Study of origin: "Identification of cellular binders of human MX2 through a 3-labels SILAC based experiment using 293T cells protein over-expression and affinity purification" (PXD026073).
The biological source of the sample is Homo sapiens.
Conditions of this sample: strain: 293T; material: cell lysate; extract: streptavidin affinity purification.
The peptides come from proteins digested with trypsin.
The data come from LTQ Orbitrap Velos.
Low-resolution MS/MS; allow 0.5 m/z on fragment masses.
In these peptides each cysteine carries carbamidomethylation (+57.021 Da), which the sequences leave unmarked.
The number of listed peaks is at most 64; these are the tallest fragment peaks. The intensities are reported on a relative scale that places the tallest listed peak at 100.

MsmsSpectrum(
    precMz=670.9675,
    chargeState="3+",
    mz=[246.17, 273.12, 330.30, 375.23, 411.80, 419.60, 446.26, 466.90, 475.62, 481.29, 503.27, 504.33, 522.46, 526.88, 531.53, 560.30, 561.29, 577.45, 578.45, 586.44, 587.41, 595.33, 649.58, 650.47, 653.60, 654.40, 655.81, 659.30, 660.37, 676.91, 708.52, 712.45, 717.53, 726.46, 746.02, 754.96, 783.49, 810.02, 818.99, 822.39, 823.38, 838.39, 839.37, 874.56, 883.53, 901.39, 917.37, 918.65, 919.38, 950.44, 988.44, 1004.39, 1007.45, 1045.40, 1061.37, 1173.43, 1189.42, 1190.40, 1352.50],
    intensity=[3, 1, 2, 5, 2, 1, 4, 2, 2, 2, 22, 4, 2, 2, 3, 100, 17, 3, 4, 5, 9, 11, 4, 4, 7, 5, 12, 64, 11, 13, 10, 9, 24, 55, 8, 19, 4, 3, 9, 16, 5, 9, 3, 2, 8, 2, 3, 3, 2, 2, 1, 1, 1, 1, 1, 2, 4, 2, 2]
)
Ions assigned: none made
Match: unidentified